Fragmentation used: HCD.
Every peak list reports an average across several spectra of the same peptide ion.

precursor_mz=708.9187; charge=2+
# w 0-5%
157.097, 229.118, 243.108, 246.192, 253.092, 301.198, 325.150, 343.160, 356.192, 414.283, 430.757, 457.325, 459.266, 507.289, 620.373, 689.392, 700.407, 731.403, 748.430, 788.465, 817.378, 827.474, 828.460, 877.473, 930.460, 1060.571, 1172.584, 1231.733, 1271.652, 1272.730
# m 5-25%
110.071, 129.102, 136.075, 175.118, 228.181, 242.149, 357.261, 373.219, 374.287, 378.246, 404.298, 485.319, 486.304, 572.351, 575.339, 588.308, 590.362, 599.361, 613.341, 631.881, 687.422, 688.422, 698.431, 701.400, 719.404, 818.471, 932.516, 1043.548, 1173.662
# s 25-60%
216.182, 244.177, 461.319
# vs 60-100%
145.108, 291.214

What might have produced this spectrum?
(+144.10)-VLQNVEEGLK(+144.10) (confidence 99%)

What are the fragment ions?
| m/z | ion |
|---|---|
| 145.108 | cleaved tag |
| 216.182 | a(1) |
| 229.118 | int. VE |
| 242.149 | int. LQ |
| 243.108 | int. QN |
| 244.177 | b(1) |
| 291.214 | y(1) |
| 325.150 | int. NVE-H2O |
| 343.160 | int. NVE |
| 356.192 | int. LQN |
| 357.261 | b(2) |
| 404.298 | y(2) |
| 457.325 | a(3) |
| 461.319 | y(3) |
| 485.319 | b(3) |
| 572.351 | y(4)-H2O |
| 590.362 | y(4) |
| 599.361 | b(4) |
| 698.431 | b(5) |
| 700.407 | p-NH3++ |
| 701.400 | y(5)-H2O |
| 719.404 | y(5) |
| 818.471 | y(6) |
| 827.474 | b(6) |
| 932.516 | y(7) |
| 1043.548 | y(8)-NH3 |
| 1060.571 | y(8) |
| 1173.662 | y(9) |

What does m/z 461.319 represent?
m/z 461.319 = y(3); the last 3 residues (GLK), charge 1+.

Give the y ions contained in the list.
y1, y2, y3, y4, y5, y6, y7, y8 and y9.

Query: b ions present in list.
b1, b2, b3, b4, b5 and b6.